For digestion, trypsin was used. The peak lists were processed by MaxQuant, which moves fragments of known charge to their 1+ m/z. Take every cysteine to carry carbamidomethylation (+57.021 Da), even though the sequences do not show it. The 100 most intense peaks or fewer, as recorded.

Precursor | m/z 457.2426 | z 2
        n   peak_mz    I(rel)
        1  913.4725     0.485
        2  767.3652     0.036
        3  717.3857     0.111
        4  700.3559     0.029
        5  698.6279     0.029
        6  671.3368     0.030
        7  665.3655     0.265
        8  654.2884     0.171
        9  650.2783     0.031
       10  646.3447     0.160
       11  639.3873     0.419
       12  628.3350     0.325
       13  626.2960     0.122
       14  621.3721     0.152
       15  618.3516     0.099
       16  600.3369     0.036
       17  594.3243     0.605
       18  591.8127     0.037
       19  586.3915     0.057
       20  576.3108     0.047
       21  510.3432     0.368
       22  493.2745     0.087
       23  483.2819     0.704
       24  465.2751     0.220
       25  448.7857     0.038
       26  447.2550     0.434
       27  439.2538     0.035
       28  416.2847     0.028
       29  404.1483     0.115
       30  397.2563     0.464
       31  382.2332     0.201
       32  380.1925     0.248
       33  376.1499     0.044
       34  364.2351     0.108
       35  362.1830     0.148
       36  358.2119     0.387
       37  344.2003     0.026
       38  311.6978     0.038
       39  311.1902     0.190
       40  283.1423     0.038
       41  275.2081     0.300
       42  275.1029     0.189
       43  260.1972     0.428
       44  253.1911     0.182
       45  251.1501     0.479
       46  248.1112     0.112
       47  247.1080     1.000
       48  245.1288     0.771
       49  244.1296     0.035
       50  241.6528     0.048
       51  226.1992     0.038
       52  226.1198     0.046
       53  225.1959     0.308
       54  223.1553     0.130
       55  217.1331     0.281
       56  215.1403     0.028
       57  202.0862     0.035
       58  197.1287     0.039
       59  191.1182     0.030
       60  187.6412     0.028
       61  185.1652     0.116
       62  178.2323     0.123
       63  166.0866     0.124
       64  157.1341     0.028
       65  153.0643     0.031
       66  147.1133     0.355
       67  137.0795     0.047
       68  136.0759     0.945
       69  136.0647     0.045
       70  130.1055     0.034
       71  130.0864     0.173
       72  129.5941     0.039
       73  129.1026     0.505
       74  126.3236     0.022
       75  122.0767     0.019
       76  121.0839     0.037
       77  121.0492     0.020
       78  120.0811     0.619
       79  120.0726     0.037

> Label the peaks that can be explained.
147.1133 → y1
260.1972 → y2
397.2563 → y3
510.3432 → y4
639.3873 → y5
275.1029 → b2
404.1483 → b3
654.2884 → b5
767.3652 → b6
129.1026 → y1-H2O
130.0864 → y1-NH3
621.3721 → y5-H2O
311.1902 → y5-H2O²⁺
247.1080 → a2
376.1499 → a3
626.2960 → a5
913.4725 → precursor
362.1830 → internal ELH-H2O
364.2351 → internal LHL
380.1925 → internal ELH
493.2745 → internal ELHL
136.0759 → Imm-Y
130.1055 → y1-H2O M+1
137.0795 → Imm-Y M+1
248.1112 → a2 M+1

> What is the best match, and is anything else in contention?
(pyro)-QYELHLK
Conf.: 0.98